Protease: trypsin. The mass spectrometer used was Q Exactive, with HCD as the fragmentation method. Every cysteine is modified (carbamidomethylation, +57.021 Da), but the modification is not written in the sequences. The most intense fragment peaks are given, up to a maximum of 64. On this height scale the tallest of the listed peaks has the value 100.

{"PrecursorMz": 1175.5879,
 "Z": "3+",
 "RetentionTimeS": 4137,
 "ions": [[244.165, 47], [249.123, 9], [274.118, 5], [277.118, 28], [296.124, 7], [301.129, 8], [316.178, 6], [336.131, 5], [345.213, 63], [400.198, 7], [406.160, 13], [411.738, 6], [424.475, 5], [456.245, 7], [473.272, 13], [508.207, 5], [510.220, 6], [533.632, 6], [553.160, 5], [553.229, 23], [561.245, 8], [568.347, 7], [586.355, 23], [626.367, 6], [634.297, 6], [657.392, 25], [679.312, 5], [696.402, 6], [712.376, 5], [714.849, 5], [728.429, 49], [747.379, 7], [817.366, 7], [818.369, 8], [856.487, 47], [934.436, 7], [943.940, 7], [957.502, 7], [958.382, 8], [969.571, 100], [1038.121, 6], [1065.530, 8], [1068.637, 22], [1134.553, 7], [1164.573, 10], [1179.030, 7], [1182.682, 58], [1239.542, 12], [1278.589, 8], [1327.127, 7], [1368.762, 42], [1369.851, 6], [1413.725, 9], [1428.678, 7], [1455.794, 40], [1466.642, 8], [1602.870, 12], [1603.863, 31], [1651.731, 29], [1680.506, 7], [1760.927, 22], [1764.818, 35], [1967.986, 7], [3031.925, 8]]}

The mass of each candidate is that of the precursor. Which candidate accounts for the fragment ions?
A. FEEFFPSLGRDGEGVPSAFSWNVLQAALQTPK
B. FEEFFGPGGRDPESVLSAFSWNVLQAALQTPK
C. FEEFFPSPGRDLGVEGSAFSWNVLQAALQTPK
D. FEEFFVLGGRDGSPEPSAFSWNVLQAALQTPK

Option B: FEEFFGPGGRDPESVLSAFSWNVLQAALQTPK.

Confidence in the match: 99%
Peak annotations:
mz,ion
244.165,y2 +PK
345.213,y3 +T
473.272,y4 +Q
586.355,y5 +L
657.392,y6 +A
728.429,y7 +A
856.487,y8 +Q
969.571,y9 +L
1068.637,y10 +V
1182.682,y11 +N
1368.762,y12 +W
1455.794,y13 +S
1602.870,y14 +F
1760.927,y16 +SA
277.118,b2 +FE
406.160,b3 +E
553.229,b4 +F
1239.542,b11
1651.731,b15
1764.818,b16 +L
1278.589,b23(2+)
456.245,y4-17
568.347,y5-18
817.366,b15-18(2+)
249.123,a2
274.118,int SW
301.129,int WN
400.198,int WNV